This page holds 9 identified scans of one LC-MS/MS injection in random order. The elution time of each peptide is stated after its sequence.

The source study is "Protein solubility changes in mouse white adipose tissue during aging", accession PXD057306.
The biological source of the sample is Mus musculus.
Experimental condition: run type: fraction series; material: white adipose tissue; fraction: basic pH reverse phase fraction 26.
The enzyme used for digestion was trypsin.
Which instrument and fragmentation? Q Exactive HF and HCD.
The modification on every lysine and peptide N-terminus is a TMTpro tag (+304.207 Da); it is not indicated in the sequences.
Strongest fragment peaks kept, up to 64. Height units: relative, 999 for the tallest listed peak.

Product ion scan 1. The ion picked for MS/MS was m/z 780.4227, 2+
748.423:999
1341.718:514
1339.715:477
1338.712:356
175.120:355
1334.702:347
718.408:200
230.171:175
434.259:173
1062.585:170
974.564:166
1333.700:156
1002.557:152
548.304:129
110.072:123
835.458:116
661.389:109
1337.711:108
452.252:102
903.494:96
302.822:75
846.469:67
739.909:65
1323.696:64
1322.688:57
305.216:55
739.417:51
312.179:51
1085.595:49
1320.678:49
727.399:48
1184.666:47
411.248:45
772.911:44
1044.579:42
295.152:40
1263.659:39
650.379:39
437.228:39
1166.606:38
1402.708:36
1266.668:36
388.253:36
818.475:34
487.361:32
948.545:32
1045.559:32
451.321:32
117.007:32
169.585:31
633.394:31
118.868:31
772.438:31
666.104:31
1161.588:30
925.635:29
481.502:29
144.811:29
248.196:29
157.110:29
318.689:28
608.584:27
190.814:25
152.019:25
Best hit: ENLGQGVM(ox)VHR (0.99)
Identified fragments: 748.423: precursor-CH4SO 2+, 175.120: y1, 718.408: b4, 434.259: b1, 1062.585: y10-CH4SO, 974.564: a7, 1002.557: b7, 548.304: b2, 110.072: imm. H, 835.458: y8-CH4SO, 661.389: b3, 903.494: b6, 846.469: b5, 305.216: whole tag, 312.179: y2, 1085.595: b8-CH4SO, 1184.666: b9-CH4SO, 411.248: y3, 295.152: y2-NH3, 650.379: y6-CH4SO, 818.475: a5, 948.545: y9-CH4SO, 633.394: a3, 157.110: y1-H2O
Retention time: 11.3 min

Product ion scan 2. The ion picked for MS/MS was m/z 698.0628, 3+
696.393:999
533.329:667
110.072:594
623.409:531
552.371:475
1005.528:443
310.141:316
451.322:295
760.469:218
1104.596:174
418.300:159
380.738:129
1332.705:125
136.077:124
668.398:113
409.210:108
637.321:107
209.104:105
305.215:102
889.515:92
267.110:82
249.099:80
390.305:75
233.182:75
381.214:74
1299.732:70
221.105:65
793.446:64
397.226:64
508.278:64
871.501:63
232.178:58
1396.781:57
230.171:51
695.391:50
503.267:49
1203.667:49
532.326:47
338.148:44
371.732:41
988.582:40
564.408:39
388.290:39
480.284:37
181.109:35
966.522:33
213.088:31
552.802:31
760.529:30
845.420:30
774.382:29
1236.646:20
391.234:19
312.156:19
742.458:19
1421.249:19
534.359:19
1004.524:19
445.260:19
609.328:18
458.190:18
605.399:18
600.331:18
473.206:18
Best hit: IDYPPDVVEHATK (0.99)
Identified fragments: 696.393: b3, 533.329: b2, 110.072: imm. H, 623.409: y3, 552.371: y2, 1005.528: b6, 310.141: internal PPD, 451.322: y1, 760.469: y4, 1104.596: b7, 418.300: b1, 380.738: y4 2+, 1332.705: b9, 136.077: imm. Y, 668.398: a3, 409.210: internal PPDV, 637.321: internal PPDVVE, 209.104: internal HA, 305.215: whole tag, 889.515: y5, 267.110: internal EH, 249.099: internal EH-H2O, 390.305: a1, 1299.732: y9, 793.446: b4, 508.278: internal PPDVV, 871.501: y5-H2O, 1396.781: y10, 1203.667: b8, 338.148: internal EHA, 371.732: y4-H2O 2+, 988.582: y6, 181.109: internal HA-CO, 213.088: internal PD, 312.156: internal PDV, 742.458: y4-H2O, 534.359: y2-H2O, 445.260: y5 2+, 605.399: y3-H2O, 473.206: internal DYPP
Retention time: 37.0 min

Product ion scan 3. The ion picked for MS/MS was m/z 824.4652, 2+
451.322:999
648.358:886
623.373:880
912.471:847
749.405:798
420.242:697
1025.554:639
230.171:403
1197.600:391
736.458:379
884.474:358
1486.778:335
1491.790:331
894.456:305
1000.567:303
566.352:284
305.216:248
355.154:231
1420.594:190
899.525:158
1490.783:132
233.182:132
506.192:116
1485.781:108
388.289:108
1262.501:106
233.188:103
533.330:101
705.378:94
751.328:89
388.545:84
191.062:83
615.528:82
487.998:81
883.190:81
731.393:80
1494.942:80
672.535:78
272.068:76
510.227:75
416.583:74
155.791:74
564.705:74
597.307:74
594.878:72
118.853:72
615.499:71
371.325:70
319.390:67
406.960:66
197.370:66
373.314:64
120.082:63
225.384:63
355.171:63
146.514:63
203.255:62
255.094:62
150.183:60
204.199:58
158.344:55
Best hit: DLDTYLGDK (0.99)
Identified fragments: 451.322: y1, 648.358: b3, 623.373: y3, 912.471: b5, 749.405: b4, 420.242: b1, 1025.554: b6, 1197.600: b8, 736.458: y4, 884.474: a5, 894.456: b5-H2O, 1000.567: y6, 566.352: y2, 305.216: whole tag, 899.525: y5, 533.330: b2, 731.393: b4-H2O
Retention time: 45.7 min

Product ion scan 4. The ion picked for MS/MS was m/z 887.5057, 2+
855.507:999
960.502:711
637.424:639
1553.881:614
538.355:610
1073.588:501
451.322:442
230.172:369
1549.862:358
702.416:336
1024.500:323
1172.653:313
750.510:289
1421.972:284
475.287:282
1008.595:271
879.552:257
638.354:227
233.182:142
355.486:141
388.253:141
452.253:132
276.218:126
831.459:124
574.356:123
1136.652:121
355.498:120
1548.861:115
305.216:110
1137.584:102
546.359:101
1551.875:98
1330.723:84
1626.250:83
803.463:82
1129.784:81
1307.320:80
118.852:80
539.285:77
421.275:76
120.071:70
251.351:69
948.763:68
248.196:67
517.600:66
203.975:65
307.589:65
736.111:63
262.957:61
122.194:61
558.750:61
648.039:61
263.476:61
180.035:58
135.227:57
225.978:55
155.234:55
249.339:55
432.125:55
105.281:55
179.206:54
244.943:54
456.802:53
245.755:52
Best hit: M(ox)SVQEEIVSK (0.99)
Identified fragments: 855.507: precursor-CH4SO 2+, 960.502: b6-CH4SO, 637.424: y3, 538.355: y2, 1073.588: b7-CH4SO, 451.322: y1, 702.416: b4-CH4SO, 1024.500: b6, 1172.653: b8-CH4SO, 750.510: y4, 475.287: b2-CH4SO, 1008.595: y6, 879.552: y5, 638.354: b3, 452.253: b1, 831.459: b5-CH4SO, 574.356: b3-CH4SO, 1136.652: y7, 305.216: whole tag, 1137.584: b7, 539.285: b2
Retention time: 29.3 min

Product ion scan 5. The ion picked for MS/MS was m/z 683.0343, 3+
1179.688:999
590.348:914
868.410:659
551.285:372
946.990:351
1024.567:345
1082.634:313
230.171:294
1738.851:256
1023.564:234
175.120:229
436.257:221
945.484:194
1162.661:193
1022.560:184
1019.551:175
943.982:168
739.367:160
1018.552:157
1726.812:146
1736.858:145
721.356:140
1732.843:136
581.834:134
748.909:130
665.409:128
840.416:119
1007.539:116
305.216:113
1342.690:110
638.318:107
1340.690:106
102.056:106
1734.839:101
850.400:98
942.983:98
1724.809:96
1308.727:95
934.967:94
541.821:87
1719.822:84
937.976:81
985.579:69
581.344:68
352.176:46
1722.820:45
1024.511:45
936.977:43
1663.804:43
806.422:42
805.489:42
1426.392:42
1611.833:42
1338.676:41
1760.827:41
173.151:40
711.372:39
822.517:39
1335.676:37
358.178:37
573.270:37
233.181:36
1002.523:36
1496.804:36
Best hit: MDSTEPPYSQKR (0.99)
Identified fragments: 1179.688: y7, 590.348: y7 2+, 868.410: b5, 551.285: b2, 1082.634: y6, 175.120: y1, 436.257: b1, 1162.661: y7-NH3, 739.367: b4, 721.356: b4-H2O, 581.834: y7-NH3 2+, 748.909: y10 2+, 840.416: a5, 305.216: whole tag, 638.318: b3, 102.056: imm. E, 850.400: b5-H2O, 1308.727: y8, 541.821: y6 2+, 985.579: y5, 581.344: y7-H2O 2+, 806.422: y11 2+, 805.489: y4-NH3, 1611.833: y11, 711.372: a4, 822.517: y4, 358.178: internal PPY, 573.270: internal PPYSQ, 1496.804: y10
Retention time: 15.5 min

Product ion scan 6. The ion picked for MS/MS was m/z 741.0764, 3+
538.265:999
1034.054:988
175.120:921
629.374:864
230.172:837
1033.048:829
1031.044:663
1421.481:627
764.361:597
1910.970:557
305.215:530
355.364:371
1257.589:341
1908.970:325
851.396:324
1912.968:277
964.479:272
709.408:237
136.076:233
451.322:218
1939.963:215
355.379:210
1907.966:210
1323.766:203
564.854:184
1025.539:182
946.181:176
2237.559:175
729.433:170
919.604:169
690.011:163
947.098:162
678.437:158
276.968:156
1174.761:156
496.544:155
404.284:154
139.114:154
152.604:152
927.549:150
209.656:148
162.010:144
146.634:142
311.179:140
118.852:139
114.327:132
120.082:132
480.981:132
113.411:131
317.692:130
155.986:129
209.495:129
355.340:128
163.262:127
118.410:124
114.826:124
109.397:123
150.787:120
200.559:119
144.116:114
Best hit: VEKYEISPEAYER (0.99)
Identified fragments: 538.265: y4, 175.120: y1, 629.374: b5 2+, 764.361: y6, 305.215: whole tag, 851.396: y7, 964.479: y8, 136.076: imm. Y, 564.854: b4 2+, 729.433: b7 2+, 404.284: b1
Retention time: 35.0 min

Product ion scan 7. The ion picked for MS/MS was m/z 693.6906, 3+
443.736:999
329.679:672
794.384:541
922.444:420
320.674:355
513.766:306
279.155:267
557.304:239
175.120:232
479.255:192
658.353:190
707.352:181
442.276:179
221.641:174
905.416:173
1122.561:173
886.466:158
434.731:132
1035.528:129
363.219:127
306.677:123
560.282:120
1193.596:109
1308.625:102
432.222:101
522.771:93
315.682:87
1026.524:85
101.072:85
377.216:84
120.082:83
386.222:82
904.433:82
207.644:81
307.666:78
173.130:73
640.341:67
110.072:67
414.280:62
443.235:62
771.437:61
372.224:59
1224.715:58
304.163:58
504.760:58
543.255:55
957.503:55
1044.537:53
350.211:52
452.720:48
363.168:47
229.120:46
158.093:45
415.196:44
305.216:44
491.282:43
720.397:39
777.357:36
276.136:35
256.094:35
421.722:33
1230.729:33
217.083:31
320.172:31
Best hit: HDTLDASLQSFQQER (0.99)
Identified fragments: 443.736: b5 2+, 329.679: b3 2+, 794.384: y6, 922.444: y7, 320.674: b3-H2O 2+, 513.766: b7-H2O 2+, 279.155: b2 2+, 557.304: b2, 175.120: y1, 479.255: b6 2+, 658.353: b3, 707.352: y5, 442.276: b1, 221.641: b1 2+, 905.416: y7-NH3, 1122.561: y9, 886.466: b5, 434.731: b5-H2O 2+, 1035.528: y8, 560.282: y4, 1193.596: y10, 1308.625: y11, 432.222: y3, 522.771: b7 2+, 1026.524: b7-H2O, 101.072: imm. Q, 377.216: b4-H2O 2+, 120.082: imm. F, 386.222: b4 2+, 904.433: y7-H2O, 640.341: b3-H2O, 110.072: imm. H, 414.280: a1, 771.437: b4, 304.163: y2, 543.255: y4-NH3, 957.503: b6, 1044.537: b7, 452.720: y7-H2O 2+, 363.168: internal QSF, 229.120: internal LD, 158.093: y1-NH3, 415.196: y3-NH3, 305.216: whole tag, 777.357: y6-NH3, 276.136: internal FQ, 217.083: internal DT
Retention time: 31.9 min

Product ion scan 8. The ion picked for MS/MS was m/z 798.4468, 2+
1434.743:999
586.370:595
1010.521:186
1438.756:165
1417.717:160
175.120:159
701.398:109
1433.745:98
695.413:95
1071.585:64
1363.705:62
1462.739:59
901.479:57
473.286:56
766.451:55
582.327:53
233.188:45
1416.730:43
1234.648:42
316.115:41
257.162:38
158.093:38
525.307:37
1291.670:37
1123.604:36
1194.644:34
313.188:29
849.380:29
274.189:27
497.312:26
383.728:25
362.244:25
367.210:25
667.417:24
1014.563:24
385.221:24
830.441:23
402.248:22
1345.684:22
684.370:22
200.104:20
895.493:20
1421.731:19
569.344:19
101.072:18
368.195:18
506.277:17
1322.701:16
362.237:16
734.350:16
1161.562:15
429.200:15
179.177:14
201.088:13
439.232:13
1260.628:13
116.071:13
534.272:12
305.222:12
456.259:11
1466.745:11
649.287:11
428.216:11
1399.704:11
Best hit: GYGLAEDLAQVR (0.99)
Identified fragments: 586.370: y5, 1010.521: b7, 175.120: y1, 701.398: y6, 695.413: b4, 1071.585: y10, 901.479: y8, 473.286: y4, 766.451: b5, 582.327: b3, 1234.648: y11, 316.115: internal AED, 257.162: y2-NH3, 158.093: y1-NH3, 525.307: b2, 1123.604: b8, 1194.644: b9, 313.188: internal LAQ, 274.189: y2, 497.312: a2, 667.417: a4, 1014.563: y9, 385.221: y3-NH3, 830.441: y7, 402.248: y3, 684.370: y6-NH3, 200.104: internal AQ, 895.493: b6, 569.344: y5-NH3, 101.072: imm. Q, 1322.701: b10, 362.237: b1, 429.200: internal LAED, 201.088: internal AE, 456.259: y4-NH3, 428.216: internal DLAQ
Retention time: 47.3 min

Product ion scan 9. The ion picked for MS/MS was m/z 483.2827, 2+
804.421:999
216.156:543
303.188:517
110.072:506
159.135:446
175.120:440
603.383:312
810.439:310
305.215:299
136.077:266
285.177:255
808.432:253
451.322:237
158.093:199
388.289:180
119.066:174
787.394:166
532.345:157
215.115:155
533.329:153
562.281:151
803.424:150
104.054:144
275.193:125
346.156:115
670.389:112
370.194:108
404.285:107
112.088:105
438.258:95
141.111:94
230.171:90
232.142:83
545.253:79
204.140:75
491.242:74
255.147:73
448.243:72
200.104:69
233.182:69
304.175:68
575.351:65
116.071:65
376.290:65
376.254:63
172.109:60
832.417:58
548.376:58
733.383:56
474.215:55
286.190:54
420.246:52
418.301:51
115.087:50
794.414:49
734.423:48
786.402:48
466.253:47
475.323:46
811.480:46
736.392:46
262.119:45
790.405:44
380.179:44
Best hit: VAGAMGR (0.99)
Identified fragments: 175.120: y1, 603.383: b4, 305.215: whole tag, 158.093: y1-NH3, 532.345: b3, 215.115: y2-NH3, 562.281: y6, 104.054: imm. M, 346.156: y3-NH3, 404.285: b1, 112.088: imm. R-NH3, 232.142: y2, 545.253: y6-NH3, 491.242: y5, 200.104: internal AGA, 376.290: a1, 474.215: y5-NH3, 734.423: b5, 475.323: b2
Retention time: 10.6 min